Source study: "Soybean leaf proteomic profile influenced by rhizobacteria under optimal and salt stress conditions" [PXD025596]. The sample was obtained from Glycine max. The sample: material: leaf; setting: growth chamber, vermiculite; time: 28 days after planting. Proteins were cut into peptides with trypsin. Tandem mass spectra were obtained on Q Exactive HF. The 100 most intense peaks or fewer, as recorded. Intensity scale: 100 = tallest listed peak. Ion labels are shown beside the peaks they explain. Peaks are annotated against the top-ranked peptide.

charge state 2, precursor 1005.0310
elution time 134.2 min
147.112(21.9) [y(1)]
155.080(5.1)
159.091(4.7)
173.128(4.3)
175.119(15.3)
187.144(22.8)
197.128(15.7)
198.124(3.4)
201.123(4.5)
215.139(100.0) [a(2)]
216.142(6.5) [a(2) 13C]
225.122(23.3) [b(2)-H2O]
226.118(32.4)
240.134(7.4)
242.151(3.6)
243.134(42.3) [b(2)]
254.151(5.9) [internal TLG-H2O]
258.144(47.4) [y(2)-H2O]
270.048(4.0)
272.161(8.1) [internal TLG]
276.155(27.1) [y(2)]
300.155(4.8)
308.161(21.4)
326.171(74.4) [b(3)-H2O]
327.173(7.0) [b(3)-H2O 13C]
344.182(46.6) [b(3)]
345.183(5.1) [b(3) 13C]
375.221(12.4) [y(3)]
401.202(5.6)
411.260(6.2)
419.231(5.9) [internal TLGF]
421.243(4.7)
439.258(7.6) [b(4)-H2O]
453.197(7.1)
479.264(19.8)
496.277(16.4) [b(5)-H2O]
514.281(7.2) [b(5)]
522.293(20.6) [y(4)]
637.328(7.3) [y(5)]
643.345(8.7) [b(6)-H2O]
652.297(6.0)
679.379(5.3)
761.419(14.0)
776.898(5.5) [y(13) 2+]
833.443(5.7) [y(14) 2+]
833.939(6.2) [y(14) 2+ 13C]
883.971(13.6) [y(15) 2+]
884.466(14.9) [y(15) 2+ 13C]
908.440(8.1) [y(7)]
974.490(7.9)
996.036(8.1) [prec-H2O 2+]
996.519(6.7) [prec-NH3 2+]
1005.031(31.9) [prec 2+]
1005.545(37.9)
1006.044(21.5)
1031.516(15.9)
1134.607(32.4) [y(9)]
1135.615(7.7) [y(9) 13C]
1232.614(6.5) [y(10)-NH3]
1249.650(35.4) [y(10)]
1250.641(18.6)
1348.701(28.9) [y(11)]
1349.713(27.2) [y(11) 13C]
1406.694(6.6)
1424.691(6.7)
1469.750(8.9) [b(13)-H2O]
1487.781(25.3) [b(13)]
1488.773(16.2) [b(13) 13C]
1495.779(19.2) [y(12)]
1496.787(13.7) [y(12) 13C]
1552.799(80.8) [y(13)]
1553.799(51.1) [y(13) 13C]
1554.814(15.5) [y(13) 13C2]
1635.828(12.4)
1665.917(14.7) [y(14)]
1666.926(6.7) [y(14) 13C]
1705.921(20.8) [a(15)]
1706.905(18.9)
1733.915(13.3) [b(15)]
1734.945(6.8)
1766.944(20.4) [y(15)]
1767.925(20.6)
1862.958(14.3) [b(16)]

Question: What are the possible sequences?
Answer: EITLGFVDLLRDDFVEK
ID confidence: almost certain, 99%

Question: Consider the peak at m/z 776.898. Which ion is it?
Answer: The ion observed at m/z 776.898 is y(13) 2+. It represents the last 13 residues (GFVDLLRDDFVEK), charge 2+.

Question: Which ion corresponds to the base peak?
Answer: The signal at m/z 215.139 is annotated a(2): the first 2 residues (EI), charge 1+, minus CO.

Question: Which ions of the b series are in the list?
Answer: b2, b3, b5, b13, b15 and b16.

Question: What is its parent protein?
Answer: Ribulose bisphosphate carboxylase large chain (rbcL, P27066), residues 340 to 356.